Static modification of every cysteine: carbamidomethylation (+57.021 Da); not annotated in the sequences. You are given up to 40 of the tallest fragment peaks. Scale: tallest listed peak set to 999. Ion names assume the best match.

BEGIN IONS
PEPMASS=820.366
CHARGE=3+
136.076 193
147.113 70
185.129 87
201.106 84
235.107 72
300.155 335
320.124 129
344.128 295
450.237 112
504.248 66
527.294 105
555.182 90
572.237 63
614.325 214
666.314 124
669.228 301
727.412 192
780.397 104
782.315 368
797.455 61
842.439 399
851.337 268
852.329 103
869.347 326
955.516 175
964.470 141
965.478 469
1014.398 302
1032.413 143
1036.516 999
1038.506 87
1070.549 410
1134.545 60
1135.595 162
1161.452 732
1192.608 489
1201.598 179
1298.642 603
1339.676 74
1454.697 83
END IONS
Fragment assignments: {"147.113": "y1+", "527.294": "y5+", "614.325": "y6+", "727.412": "y7+", "842.439": "y8+", "955.516": "y9+", "1070.549": "y10+", "1201.598": "y11+", "1298.642": "y12+", "555.182": "b4+", "669.228": "b5+", "782.315": "b6+", "869.347": "b7+", "1032.413": "b8+", "1161.452": "b9+", "851.337": "b7-H2O+", "852.329": "b7-NH3+", "1014.398": "b8-H2O+", "344.128": "int PMD", "572.237": "int PMDID", "136.076": "imm. Y"}
Peptide call: (ac)-MEDHNLSYEPMDIDLSGHSVK [99%]
PTMs: acetylation on the N-terminus; Molecular formula: C104H159N27O38S2; Calculated mass: 2458.0781 Da; Share of listed intensity explained: 60%; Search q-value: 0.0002; Measured neutral mass: 2458.076 Da

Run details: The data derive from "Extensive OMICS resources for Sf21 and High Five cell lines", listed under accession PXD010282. The study covers Spodoptera frugiperda and Trichoplusia ni. Sample details: strain: High Five; material: cells; extract: tryptic peptides, high pH reversed-phase prefractionated; method: MaxQuant Andromeda peak list, HCD FTMS. For digestion, trypsin was used. These are deconvoluted peaks, so an ion of higher charge, the precursor included, can appear at its 1+ m/z.